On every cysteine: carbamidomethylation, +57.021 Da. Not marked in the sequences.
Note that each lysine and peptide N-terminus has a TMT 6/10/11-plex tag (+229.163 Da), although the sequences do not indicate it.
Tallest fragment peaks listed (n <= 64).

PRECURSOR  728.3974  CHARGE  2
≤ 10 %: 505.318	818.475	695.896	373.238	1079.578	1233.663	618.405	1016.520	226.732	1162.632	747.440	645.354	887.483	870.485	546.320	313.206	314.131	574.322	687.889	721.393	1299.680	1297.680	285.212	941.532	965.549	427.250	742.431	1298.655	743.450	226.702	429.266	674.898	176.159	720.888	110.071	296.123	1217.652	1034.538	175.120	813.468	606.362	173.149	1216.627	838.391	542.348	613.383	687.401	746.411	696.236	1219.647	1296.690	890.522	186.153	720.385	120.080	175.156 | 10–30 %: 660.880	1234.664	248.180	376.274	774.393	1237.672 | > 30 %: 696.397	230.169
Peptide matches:
1. M[+15.9949]NFAEIEK	fairly high
Modified residues: oxidation on M1
Theoretical neutral mass: 1454.7845 Da
Explained intensity: 52%
Backbone bonds with an ion: 7 of 7
Observed mass: 1454.780 Da
Identified fragments: 120.08 = F immonium, 230.17 = cleaved tag, 376.27 = y1, 427.25 = b2-CH4SO, 505.32 = y2, 574.32 = b3-CH4SO, 618.41 = y3, 645.35 = b4-CH4SO, 696.40 = precursor-CH4SO²⁺, 747.44 = y4, 774.39 = b5-CH4SO, 818.48 = y5, 838.39 = b5, 887.48 = b6-CH4SO, 965.55 = y6, 1016.52 = b7-CH4SO, 1079.58 = y7

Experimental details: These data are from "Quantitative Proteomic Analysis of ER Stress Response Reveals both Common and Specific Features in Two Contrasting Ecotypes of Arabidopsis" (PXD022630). Origin (species): Arabidopsis thaliana. Sample details: material: whole seedlings. Digestion enzyme: trypsin. The instrument in this experiment was Q Exactive; ions were fragmented by HCD.